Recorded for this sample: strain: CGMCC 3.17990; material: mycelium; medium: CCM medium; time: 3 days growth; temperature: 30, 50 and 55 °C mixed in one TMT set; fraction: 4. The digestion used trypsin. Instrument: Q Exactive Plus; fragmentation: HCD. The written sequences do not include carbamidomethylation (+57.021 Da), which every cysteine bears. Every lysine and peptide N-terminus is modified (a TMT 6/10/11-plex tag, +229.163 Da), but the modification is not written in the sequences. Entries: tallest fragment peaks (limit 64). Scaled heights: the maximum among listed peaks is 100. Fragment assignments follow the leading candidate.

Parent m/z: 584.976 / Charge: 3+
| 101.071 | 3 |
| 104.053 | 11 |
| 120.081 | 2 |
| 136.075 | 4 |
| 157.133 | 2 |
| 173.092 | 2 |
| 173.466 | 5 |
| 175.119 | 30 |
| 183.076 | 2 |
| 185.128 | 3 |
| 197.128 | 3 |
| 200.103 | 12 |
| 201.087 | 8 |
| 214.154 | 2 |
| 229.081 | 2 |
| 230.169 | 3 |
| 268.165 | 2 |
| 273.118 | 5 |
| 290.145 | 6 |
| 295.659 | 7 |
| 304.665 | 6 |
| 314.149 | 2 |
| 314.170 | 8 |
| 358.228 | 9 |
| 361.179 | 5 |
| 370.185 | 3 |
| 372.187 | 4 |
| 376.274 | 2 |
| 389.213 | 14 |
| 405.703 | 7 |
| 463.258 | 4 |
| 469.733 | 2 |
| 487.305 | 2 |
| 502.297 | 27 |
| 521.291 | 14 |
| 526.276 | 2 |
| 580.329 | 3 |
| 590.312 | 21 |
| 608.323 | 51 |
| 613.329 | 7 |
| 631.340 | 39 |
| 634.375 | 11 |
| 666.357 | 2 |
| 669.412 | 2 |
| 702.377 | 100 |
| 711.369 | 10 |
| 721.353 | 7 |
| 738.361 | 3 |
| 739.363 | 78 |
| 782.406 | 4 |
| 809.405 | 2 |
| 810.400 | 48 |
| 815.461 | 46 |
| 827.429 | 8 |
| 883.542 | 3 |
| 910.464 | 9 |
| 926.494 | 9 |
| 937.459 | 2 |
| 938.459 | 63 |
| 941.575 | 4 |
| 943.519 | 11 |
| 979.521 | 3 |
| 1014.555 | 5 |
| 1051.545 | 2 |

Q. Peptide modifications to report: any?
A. No.

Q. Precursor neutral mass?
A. (m/z − 1.00728) × 3 = 1751.906 Da.

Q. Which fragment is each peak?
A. 175.119 y1; 290.145 y2; 389.213 y3; 502.297 y4; 631.340 y5; 702.377 y6; 815.461 y7; 943.519 y8; 1014.555 y9; 358.228 b1; 521.291 b2; 608.323 b3; 739.363 b4; 810.400 b5; 938.459 b6; 1051.545 b7; 273.118 y2-NH3; 372.187 y3-NH3; 613.329 y5-H2O; 926.494 y8-NH3; 463.258 y8-H2O²⁺; 590.312 b3-H2O; 721.353 b4-H2O; 580.329 a3; 711.369 a4; 782.406 a5; 910.464 a6; 157.133 internal IA-CO; 173.092 internal AE-CO; 183.076 internal AE-H2O; 185.128 internal IA; 200.103 internal AQ; 201.087 internal AE; 314.170 internal IAE; 101.071 immonium Q; 104.053 immonium M; 136.075 immonium Y; 230.169 tag ion

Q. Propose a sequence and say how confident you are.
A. QYSMAQIAELVDR (99%)

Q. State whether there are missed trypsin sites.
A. Zero missed sites.

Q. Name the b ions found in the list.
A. b1, b2, b3, b4, b5, b6 and b7.

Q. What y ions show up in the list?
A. y1, y2, y3, y4, y5, y6, y7, y8 and y9.